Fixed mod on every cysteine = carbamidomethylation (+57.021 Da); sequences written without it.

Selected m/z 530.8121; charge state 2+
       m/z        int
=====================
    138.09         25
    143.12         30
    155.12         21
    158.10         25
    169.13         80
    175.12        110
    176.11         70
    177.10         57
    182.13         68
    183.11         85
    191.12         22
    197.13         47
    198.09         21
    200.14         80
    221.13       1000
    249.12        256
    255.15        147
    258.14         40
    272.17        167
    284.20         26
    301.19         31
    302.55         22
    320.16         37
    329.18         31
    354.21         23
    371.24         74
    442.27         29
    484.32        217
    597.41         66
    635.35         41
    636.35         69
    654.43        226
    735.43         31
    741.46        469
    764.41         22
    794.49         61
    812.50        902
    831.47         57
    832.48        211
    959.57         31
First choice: TFASGILVPR
Match probability: 99%
Molecular formula: C49H81N13O13; Share of listed intensity explained: 80%; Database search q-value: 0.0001; Source protein: glycerophosphodiester phosphodiesterase (KK1_014947, A0A151SXR3); Location: 257-266; Protein's organism: Cajanus cajan; Precursor neutral mass: 1059.610 Da
Ions assigned: 175.12 -> y(1) | 272.17 -> y(2) | 371.24 -> y(3) | 484.32 -> y(4) | 597.41 -> y(5) | 654.43 -> y(6) | 741.46 -> y(7) | 812.50 -> y(8) | 959.57 -> y(9) | 249.12 -> b(2) | 320.16 -> b(3) | 255.15 -> y(2)-NH3 | 354.21 -> y(3)-NH3 | 794.49 -> y(8)-H2O | 221.13 -> a(2) | 169.13 -> int(VP-CO) | 197.13 -> int(VP) | 258.14 -> int(SGI) | 284.20 -> int(GIL) | 329.18 -> int(ASGI)

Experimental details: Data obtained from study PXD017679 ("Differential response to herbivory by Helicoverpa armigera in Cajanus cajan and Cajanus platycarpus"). The analysed material came from Cajanus cajan. The sample: material: leaf. Digestion protease: trypsin. The measurements were made on Q Exactive HF.